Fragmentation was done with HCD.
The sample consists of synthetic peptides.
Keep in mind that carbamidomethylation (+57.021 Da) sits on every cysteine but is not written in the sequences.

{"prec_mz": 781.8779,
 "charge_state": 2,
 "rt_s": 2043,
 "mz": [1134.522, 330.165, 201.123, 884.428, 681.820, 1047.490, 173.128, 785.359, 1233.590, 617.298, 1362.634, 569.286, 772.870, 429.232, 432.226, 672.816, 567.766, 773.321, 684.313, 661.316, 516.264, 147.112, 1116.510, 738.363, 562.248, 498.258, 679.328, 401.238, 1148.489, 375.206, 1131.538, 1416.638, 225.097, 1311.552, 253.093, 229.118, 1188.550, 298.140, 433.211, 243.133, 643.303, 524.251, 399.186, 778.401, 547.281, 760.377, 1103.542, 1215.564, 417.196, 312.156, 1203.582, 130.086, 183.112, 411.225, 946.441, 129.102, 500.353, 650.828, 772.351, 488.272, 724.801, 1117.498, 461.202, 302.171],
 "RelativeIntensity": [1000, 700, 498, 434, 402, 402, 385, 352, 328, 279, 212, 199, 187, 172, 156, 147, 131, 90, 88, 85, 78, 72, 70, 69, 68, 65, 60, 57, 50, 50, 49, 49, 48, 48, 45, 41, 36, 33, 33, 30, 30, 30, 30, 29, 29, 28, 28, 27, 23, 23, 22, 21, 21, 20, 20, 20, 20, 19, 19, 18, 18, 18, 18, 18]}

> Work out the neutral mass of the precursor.
Computed: 1561.741 Da. Method: (m/z − 1.00728) × 2.

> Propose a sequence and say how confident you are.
{"SLEVSYVTDHGPMK": "99%"}

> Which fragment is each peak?
y1-18 = 129.102, y1-17 = 130.086, y1 = 147.112, a2 = 173.128, b2-18 = 183.112, b2 = 201.123, int(DH-28) = 225.097, int(EV) = 229.118, int(LE) = 243.133, int(DH) = 253.093, a3 = 302.171, b3-18 = 312.156, b3 = 330.165, y3 = 375.206, a4 = 401.238, b4-18 = 411.225, b4 = 429.232, y4 = 432.226, a5 = 488.272, b5-18 = 498.258, b5 = 516.264, y9^2 = 524.251, y10^2 = 567.766, y5 = 569.286, y11^2 = 617.298, b12^2 = 643.303, b6-18 = 661.316, y12-18^2 = 672.816, b6 = 679.328, y12^2 = 681.820, y6 = 684.313, y13^2 = 738.363, precursor-18^2 = 772.870, b7 = 778.401, y7 = 785.359, y8 = 884.428, y9 = 1047.490, y10-18 = 1116.510, y10-17 = 1117.498, b10 = 1131.538, y10 = 1134.522, b11 = 1188.550, y11 = 1233.590, y12 = 1362.634, b13 = 1416.638

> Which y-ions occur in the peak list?
y1, y3, y4, y5, y6, y7, y8, y9, y10, y11, y12 and y13.

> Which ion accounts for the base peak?
The peak at m/z 1134.522 comes from y10, that is, the last 10 residues (SYVTDHGPMK), charge 1+.

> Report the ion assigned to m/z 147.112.
For m/z 147.112, the assignment is y1: the last residue (K), charge 1+.